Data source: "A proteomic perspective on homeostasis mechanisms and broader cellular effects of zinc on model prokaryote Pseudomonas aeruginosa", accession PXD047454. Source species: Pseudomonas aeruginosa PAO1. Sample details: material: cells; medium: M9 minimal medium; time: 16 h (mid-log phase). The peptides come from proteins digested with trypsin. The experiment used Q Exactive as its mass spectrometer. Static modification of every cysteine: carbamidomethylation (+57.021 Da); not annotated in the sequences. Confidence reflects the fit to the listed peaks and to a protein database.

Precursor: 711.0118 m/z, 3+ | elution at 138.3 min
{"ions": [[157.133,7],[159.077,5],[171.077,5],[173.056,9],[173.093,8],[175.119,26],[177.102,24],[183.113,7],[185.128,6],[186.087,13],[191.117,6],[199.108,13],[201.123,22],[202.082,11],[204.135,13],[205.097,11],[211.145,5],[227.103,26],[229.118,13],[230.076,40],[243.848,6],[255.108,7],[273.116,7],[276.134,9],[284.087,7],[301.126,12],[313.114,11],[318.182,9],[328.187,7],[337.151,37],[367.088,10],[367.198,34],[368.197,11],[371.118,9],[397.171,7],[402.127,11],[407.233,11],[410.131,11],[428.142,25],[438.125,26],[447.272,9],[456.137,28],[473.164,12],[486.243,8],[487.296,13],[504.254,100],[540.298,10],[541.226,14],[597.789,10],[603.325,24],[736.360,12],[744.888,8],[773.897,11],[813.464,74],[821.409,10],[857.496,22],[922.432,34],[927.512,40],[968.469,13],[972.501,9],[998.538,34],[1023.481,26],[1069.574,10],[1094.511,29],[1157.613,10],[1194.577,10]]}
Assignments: b2 (173.056), y2 (204.135), int. GFA (276.134), int. LGF (318.182), y3 (367.198), b4 (402.127), y7²⁺ (407.233), int. PLVH (447.272), b5-NH3 (456.137), b5 (473.164), y4 (504.254), y5 (603.325), y14²⁺ (744.888), y7 (813.464), y8 (927.512), y9 (998.538), y10 (1069.574)
Proposed peptides:
  GDNDALGFANSAANPLVHYGK, probability 0.99
PTMs: none; Chemical formula: C93H139N27O31; Theoretical neutral mass: 2130.0130 Da; Mass error: +0.3 ppm; Matched intensity: 39%; Species: Pseudomonas aeruginosa; Neutral mass: 2130.014 Da